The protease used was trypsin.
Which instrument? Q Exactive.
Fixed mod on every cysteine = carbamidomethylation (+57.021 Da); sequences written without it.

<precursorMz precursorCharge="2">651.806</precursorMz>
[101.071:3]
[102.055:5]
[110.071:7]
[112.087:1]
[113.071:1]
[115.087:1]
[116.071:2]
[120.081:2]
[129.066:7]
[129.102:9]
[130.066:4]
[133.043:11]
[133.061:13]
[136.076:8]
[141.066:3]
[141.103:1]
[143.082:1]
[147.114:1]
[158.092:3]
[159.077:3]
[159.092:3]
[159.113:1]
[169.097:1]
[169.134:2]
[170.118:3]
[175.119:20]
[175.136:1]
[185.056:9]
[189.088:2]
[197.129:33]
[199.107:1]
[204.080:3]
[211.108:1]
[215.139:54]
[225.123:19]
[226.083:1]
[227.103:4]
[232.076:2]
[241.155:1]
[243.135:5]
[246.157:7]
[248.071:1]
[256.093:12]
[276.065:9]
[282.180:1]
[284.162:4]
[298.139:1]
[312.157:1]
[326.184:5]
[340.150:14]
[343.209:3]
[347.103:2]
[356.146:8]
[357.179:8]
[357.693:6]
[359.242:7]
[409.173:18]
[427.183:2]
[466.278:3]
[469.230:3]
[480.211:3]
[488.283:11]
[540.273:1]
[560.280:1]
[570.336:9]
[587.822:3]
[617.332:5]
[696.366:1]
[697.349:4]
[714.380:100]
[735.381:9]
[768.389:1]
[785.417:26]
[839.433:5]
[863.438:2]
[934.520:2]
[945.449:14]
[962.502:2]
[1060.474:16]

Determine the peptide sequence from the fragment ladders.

The precursor at m/z 651.806, charge 2+, has a neutral mass of 1301.597 Da.

y ions in order from the C-terminus, measured from water plus a proton (19.018):
y1 175.119: +156.101 = R
y2 246.157: +71.038 = A
y3 359.242: +113.085 = L/I
y4 488.283: +129.041 = E
y5 617.332: +129.049 = E
y6 714.380: +97.048 = P
y7 785.417: +71.037 = A
y8 945.449: +160.032 = C(+57.02)
y9 1060.474: +115.025 = D
MH+ - last y ion: 242.13 = maybe E + L/I, or K + N; order not shown

Together the steps give [gap 242.13]DCAPEELAR, with each open stretch written as its mass. L = Leu or Ile.

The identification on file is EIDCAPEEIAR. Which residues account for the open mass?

EI weighs 242.127, for the gap of 242.13.
Its calculated mass is 1301.592 Da, and the precursor gives 1301.597.

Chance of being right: 0.99
Peak labels: y1 +R = 175.119 | y2 +A = 246.157 | y3 +I = 359.242 | y4 +E = 488.283 | y5 +E = 617.332 | y6 +P = 714.380 | y6²⁺ = 357.693 | y7 +A = 785.417 | y8 +C = 945.449 | y9 +D = 1060.474 | b2 +EI = 243.135 | y1-NH3 = 158.092 | y6-H2O = 696.366 | y6-NH3 = 697.349 | y7-NH3 = 768.389 | b2-H2O = 225.123 | b3-H2O = 340.150 | a1 = 102.055 | a2 = 215.139 | internal AP-CO = 141.103 | internal AP = 169.097 | internal PE-CO = 199.107 | internal CA-CO = 204.080 | internal PE = 227.103 | internal CA = 232.076 | internal DC-CO = 248.071 | internal DC = 276.065 | internal APE = 298.139 | internal DCA = 347.103 | internal PEE = 356.146 | internal APEE = 427.183 | internal PEEI = 469.230 | Imm-R-NH3 = 112.087 | Imm-C(cam) = 133.043